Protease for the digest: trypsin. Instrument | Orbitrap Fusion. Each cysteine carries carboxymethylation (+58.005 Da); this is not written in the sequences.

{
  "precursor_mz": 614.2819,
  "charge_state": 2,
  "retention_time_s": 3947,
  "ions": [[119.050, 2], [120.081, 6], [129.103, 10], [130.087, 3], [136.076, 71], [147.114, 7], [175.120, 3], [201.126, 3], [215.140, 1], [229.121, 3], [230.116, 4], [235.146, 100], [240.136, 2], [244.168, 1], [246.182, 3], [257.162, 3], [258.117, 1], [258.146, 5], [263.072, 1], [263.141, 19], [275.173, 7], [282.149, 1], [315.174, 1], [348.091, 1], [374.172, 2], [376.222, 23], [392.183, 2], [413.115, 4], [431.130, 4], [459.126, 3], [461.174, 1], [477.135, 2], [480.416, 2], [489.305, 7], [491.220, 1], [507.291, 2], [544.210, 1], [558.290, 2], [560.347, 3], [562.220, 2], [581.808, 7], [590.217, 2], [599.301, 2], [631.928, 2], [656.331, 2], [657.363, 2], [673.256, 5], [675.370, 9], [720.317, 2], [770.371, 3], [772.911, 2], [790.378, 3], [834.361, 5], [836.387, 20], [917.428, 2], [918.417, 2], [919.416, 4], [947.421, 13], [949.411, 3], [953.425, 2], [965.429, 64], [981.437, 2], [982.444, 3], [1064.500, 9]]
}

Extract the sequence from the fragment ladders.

Neutral precursor mass: 1226.549 Da, from m/z 614.2819 at charge 2+.

We read the y series from the C-terminus, starting from water plus a proton (19.018):
y1 147.114: +128.096 = K
y2 275.173: +128.059 = Q
y3 376.222: +101.049 = T
y4 489.305: +113.083 = L/I
y5 560.347: +71.042 = A
y6 675.370: +115.023 = perhaps D
y7 836.387: +161.017 = C(+58.01)
y8 965.429: +129.042 = E
y9 1064.500: +99.071 = V
What remains between the final y ion and the whole peptide (MH+)? 163.06 = Y

b ladder, read from the N-terminal end, beginning with a proton (1.007):
b2 263.141: +262.134 = perhaps V + Y (order unknown)
b3 392.183: +129.042 = E

These steps get as far as YVEC[gap 115.023]ALTQK, leaving the gaps open. L stands for leucine or isoleucine, which have the same mass.

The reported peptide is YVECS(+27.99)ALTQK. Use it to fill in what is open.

115.023 Da is S(+27.99), whose residues add up to 115.027.
Its calculated mass is 1226.549 Da, and the precursor gives 1226.549.

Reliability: 0.90
Assigned peaks:
y1 +K 147.114
y2 +Q 275.173
y3 +T 376.222
y4 +L 489.305
y5 +A 560.347
y6 +S(+27.99) 675.370
y7 +C 836.387
y8 +E 965.429
y9 +V 1064.500
b2 +YV 263.141
b3 +E 392.183
y1-H2O 129.103
y1-NH3 130.087
y2-H2O 257.162
y2-NH3 258.146
y6-H2O 657.363
y8-H2O 947.421
b3-H2O 374.172
a2 235.146
internal VE-CO 201.126
internal LT 215.140
internal VE 229.121
internal TQ 230.116
internal CS(+27.99)AL 461.174
internal ECS(+27.99)A 477.135
imm(Y) 136.076